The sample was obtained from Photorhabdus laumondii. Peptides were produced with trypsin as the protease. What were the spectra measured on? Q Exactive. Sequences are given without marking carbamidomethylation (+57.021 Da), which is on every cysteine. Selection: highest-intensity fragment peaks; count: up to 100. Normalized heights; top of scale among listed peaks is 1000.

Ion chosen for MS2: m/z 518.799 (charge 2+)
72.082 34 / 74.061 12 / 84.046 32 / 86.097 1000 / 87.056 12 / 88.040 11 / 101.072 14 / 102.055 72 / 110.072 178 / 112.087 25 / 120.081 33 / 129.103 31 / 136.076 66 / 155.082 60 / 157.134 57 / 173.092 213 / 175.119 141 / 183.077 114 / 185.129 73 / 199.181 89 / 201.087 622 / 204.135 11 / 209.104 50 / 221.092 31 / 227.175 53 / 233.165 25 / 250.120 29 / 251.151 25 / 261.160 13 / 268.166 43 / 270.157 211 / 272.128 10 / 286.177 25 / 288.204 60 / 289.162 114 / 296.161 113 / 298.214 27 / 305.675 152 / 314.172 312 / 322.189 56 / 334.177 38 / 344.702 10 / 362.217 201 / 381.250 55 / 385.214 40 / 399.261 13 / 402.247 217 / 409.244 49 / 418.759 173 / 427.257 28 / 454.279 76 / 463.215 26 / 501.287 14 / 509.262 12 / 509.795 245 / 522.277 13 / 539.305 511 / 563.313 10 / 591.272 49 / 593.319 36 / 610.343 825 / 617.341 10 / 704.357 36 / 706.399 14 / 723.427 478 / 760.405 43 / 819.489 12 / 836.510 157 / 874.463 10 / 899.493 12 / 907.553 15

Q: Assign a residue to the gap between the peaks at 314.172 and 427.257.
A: Between the peaks lies a gap of 113.085, matching leucine or isoleucine (L/I), for which the residue mass is 113.084.

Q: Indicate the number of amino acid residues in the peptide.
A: Residues: 9.

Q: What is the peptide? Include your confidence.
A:
* EALLAHLNR [99%]

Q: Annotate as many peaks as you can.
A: 84.046 imm(E-H2O), 86.097 imm(L/I), 87.056 imm(N), 102.055 a1, 110.072 imm(H), 112.087 imm(R-NH3), 157.134 int AL-CO, 173.092 a2, 175.119 y1, 183.077 b2-H2O, 185.129 int AL, 199.181 int LL-CO, 201.087 b2, 209.104 int AH, 227.175 int LL, 251.151 int HL, 270.157 y4^2, 286.177 a3, 289.162 y2, 296.161 b3-H2O, 298.214 int ALL, 305.675 y5^2, 314.172 b3, 322.189 int LAH, 362.217 y6^2, 399.261 a4, 402.247 y3, 409.244 b4-H2O, 418.759 y7^2, 427.257 b4, 454.279 y8^2, 509.795 prec-H2O^2, 522.277 y4-NH3, 539.305 y4, 593.319 y5-NH3, 610.343 y5, 617.341 b6-H2O, 706.399 y6-NH3, 723.427 y6, 819.489 y7-NH3, 836.510 y7, 907.553 y8

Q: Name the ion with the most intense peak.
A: The peak at m/z 86.097 comes from imm(L/I), that is, the immonium ion of leucine or isoleucine.

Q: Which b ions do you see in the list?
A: b2, b3 and b4.

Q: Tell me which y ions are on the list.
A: y1, y2, y3, y4, y5, y6, y7 and y8.

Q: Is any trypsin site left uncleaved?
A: No.